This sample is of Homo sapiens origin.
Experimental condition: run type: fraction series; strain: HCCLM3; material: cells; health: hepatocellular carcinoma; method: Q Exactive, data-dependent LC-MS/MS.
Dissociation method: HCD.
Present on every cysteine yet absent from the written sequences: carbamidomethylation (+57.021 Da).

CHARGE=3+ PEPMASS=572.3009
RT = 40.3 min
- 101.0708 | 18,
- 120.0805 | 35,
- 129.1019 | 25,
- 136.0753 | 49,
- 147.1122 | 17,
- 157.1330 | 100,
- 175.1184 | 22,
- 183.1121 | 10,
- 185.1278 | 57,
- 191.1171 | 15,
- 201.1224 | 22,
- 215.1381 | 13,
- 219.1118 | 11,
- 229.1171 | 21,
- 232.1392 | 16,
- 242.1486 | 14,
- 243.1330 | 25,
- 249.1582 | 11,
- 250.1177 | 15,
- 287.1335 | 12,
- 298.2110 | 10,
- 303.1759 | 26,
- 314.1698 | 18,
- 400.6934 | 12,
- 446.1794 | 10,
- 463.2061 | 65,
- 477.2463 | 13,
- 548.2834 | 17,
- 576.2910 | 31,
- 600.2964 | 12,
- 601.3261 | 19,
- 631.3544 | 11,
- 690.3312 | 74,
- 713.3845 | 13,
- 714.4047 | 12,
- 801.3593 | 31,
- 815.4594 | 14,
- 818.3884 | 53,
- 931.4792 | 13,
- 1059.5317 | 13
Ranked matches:
#1 AILEASAGAIQNLCAGR (prob. 99%)
Calculated mass: 1713.8832 Da; Precursor error: -1.4 ppm; Intensity explained: 66%; Cleavages seen: 12 of 16; Species: Homo sapiens; Order taken from the database: A1-I2, E4-A7
Peak assignments:
imm(Q)	101.0708
a2+	157.1330
y1+	175.1184
b2+	185.1278
int(LE-CO)	215.1381
y2+	232.1392
int(IQ)	242.1486
int(LE)	243.1330
int(ASAG)	287.1335
b3+	298.2110
y3+	303.1759
int(LEA)	314.1698
y4-NH3+	446.1794
y4+	463.2061
y5+	576.2910
y12-H2O++	600.2964
y6+	690.3312
b8+	713.3845
y7-NH3+	801.3593
y7+	818.3884
y8+	931.4792
y10+	1059.5317